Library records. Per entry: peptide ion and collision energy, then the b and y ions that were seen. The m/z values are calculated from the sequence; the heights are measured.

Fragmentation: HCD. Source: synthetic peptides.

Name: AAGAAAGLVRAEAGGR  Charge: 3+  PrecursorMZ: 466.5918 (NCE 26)
143.081|12.0 <b2>
200.103|10.0 <b3>
271.140|6.0 <b4>
342.177|3.0 <b5>
360.199|2.0 <y4>
408.228|2.0 <y8(2+)>
413.214|1.0 <b6>
464.770|2.0 <y9(2+)>
493.281|21.0 <y10(2+)>
528.799|29.0 <y11(2+)>
560.279|1.0 <y6>
564.318|44.0 <y12(2+)>
599.836|10.0 <y13(2+)>
628.347|100.0 <y14(2+)>
663.865|11.0 <y15(2+)>

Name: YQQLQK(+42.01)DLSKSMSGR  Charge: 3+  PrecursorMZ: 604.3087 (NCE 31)
175.119|7.0 <y1>
292.129|49.0 <b2>
319.172|6.0 <y3>
420.188|5.0 <b3>
433.232|4.0 <y8(2+)>
490.745|6.0 <y9(2+)>
537.245|29.0 <y5>
575.798|37.0 <y10(2+)>
639.827|22.0 <y11(2+)>
665.340|7.0 <y6>
696.369|46.0 <y12(2+)>
752.372|100.0 <y7>
760.398|48.0 <y13(2+)>
865.456|16.0 <y8>
980.483|25.0 <y9>
1150.589|13.0 <y10>
1278.647|6.0 <y11>

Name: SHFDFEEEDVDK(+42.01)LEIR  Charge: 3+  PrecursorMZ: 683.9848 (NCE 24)
175.119|20.0 <y1>
288.203|19.0 <y2>
408.235|7.0 <y6(2+)>
417.246|40.0 <y3>
446.677|6.0 <b7(2+)>
457.769|14.0 <y7(2+)>
487.194|6.0 <b4>
530.330|45.0 <y4>
568.712|22.0 <b9(2+)>
634.262|15.0 <b5>
700.435|19.0 <y5>
760.812|13.0 <b12(2+)>
763.305|25.0 <b6>
815.462|100.0 <y6>
817.354|7.0 <b13(2+)>
892.347|41.0 <b7>
914.531|19.0 <y7>
1021.390|19.0 <b8>
1029.557|29.0 <y8>
1136.417|50.0 <b9>
1235.485|6.0 <b10>
1350.512|6.0 <b11>

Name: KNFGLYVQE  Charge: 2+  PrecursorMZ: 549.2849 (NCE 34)
148.060|57.0 <y1>
243.145|10.0 <b2>
276.119|37.0 <y2>
375.187|6.0 <y3>
390.214|8.0 <b3>
447.235|5.0 <b4>
538.251|2.0 <y4>
560.319|57.0 <b5>
723.382|100.0 <b6>
822.451|41.0 <b7>
950.509|5.0 <b8>

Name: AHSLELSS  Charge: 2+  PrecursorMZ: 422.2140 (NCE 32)
106.050|70.0 <y1>
193.082|52.0 <y2>
209.103|75.0 <b2>
296.135|44.0 <b3>
409.219|21.0 <b4>
538.262|100.0 <b5>
651.346|26.0 <b6>

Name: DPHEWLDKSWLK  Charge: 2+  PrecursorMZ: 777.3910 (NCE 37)
147.113|94.7 <y1>
213.087|8.5 <b2>
260.197|100.0 <y2>
350.146|75.5 <b3>
446.276|46.8 <y3>
479.188|28.7 <b4>
533.308|76.6 <y4>
661.403|74.5 <y5>
665.268|11.7 <b5>
671.351|72.4 <y10(2+)>
719.878|25.5 <y11(2+)>
776.430|42.6 <y6>
778.352|43.6 <b6>
889.514|43.6 <y7>
893.379|9.6 <b7>
1075.594|72.4 <y8>
1108.506|4.3 <b9>
1204.636|67.0 <y9>
1341.695|10.6 <y10>

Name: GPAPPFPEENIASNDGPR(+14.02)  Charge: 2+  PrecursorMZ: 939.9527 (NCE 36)
155.081|14.0 <b2>
189.135|9.0 <y1>
226.119|8.0 <b3>
286.187|1.0 <y2>
323.171|6.0 <b4>
343.209|82.0 <y3>
420.224|2.0 <b5>
458.236|2.0 <y4>
567.293|9.0 <b6>
572.279|3.0 <y5>
656.810|17.0 <y12(2+)>
659.311|8.0 <y6>
730.348|24.0 <y7>
778.871|4.0 <y14(2+)>
827.397|100.0 <y15(2+)>
843.432|6.0 <y8>
957.475|12.0 <y9>
1086.517|10.0 <y10>
1215.560|6.0 <y11>
1312.613|58.0 <y12>
1459.681|8.0 <y13>
1556.734|16.0 <y14>
1653.787|2.0 <y15>